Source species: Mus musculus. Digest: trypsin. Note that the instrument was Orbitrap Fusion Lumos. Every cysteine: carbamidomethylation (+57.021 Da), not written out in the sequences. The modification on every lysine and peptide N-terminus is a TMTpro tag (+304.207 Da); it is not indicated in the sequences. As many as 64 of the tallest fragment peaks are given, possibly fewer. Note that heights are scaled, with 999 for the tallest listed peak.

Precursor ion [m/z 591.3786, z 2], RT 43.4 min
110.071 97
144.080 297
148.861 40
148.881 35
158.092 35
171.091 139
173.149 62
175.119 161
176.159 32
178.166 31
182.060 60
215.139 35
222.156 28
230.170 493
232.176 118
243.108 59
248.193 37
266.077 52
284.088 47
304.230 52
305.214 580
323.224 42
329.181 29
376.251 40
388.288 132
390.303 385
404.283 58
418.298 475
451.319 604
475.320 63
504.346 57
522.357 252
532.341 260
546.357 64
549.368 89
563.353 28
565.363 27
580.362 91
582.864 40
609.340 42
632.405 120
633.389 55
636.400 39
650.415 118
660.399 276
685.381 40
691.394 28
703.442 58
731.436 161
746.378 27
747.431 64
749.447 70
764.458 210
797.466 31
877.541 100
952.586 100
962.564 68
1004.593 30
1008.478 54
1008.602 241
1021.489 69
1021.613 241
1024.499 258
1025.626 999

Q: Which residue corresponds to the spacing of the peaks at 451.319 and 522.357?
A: The difference is 71.038, which corresponds to alanine (A), residue mass 71.037.

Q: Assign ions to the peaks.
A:
| m/z | ion |
|---|---|
| 451.32 | y1 |
| 522.36 | y2 |
| 636.40 | y4 |
| 764.46 | y6 |
| 418.30 | b1 |
| 475.32 | b2 |
| 546.36 | b3 |
| 660.40 | b5 |
| 731.44 | b6 |
| 504.35 | y2-H2O |
| 747.43 | y6-NH3 |
| 390.30 | a1 |
| 632.41 | a5 |
| 703.44 | a6 |
| 582.86 | precursor-NH3²⁺ |
| 243.11 | int. GAGG |
| 305.21 | whole tag |

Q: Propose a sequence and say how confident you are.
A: LGAGGAK
Probability correct: 0.95

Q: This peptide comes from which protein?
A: Isoform 3 of Intraflagellar transport protein 43 homolog (Ift43, Q9DA69-3), residues 2 to 8.

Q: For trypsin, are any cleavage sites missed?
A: The peptide contains none.

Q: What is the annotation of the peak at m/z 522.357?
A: Ion: y2. m/z: 522.357. Corresponds to the last 2 residues (AK), charge 1+.

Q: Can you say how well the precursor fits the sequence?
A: Referenced to the computed m/z of 591.3785, the error is +0.1 ppm.